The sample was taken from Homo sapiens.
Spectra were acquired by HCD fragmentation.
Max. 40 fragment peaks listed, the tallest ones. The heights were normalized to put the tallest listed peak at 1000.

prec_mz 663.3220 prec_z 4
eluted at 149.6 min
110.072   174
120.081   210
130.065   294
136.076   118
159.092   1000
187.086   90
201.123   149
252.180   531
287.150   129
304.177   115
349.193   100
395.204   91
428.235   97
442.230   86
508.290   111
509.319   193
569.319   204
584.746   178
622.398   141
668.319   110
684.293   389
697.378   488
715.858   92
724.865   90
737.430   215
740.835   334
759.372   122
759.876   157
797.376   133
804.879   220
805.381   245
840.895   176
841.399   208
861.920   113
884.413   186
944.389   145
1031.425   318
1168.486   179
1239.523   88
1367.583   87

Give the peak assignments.
944.389 y7, 1031.425 y8 +S, 1168.486 y9 +H, 584.746 y9++, 1239.523 y10 +A, 1367.583 y12 +GA, 684.293 y12++, 740.835 y13++ +L, 797.376 y14++ +L, 840.895 y15++ +S, 884.413 y16++ +S, 304.177 b2 +FR, 569.319 b5 +PPA, 697.378 b6 +Q, 349.193 b6++, 442.230 b7++ +W, 287.150 b2-NH3, 201.123 int SL, 110.072 Imm-H, 120.081 Imm-F, 136.076 Imm-Y, 159.092 Imm-W, 841.399 y15++ isotope

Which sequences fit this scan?
1. FRPPAQWSSLLGAAHSSDYSMWR | 0.99

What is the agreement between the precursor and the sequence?
Compared with the calculated m/z (663.3209), the error amounts to +1.6 ppm.

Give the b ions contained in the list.
b2, b5, b6 and b7.

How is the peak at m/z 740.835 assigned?
For m/z 740.835, the assignment is y13++: the last 13 residues (LGAAHSSDYSMWR), charge 2+.

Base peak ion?
Identity of m/z 159.092: Imm-W - the immonium ion of tryptophan.